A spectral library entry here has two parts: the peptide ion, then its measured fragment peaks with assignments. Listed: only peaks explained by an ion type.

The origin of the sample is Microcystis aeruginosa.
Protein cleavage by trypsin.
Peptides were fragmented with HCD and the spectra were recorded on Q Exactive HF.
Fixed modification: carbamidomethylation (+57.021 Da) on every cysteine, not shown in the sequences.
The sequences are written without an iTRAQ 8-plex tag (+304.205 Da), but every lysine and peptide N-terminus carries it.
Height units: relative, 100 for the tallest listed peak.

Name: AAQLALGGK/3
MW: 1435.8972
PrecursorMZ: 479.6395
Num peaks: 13
101.071 15 imm. Q
305.210 18 whole tag
376.247 45 b1
447.284 39 b2
451.316 24 y1
508.340 21 y2
547.349 9 a3
565.359 48 y3
575.343 100 b3
660.432 5 y4-H2O
678.443 13 y4
688.427 27 b4
759.464 20 b5
Confidence: 99%